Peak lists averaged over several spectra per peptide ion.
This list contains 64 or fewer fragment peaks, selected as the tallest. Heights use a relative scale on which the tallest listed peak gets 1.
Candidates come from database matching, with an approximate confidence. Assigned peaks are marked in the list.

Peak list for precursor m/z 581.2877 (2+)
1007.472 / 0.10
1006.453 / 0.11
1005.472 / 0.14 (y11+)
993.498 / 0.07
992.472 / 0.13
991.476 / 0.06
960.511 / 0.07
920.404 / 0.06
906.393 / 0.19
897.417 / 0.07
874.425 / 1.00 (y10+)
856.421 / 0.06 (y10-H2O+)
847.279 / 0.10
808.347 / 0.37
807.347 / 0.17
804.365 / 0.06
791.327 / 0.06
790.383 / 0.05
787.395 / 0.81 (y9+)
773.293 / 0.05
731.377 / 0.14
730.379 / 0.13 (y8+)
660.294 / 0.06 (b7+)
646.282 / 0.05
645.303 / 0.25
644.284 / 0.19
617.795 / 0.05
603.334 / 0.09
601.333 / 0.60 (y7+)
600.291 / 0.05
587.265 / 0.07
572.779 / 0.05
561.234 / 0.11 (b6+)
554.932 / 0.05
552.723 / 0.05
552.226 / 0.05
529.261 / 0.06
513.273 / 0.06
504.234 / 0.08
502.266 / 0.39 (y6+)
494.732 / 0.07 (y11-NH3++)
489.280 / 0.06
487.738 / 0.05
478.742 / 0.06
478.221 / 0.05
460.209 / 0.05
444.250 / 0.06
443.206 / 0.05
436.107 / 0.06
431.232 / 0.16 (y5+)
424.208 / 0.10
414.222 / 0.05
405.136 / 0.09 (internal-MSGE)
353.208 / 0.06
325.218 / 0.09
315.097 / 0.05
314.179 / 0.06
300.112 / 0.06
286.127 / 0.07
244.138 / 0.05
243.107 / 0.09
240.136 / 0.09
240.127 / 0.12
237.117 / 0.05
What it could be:
* GVMSGEVAAAGGR, very high, 99%
Molecular formula: C46H80N16O17S | Bond coverage: 7 of 12

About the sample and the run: Sample: Zea mays. Fragmentation was carried out by CID.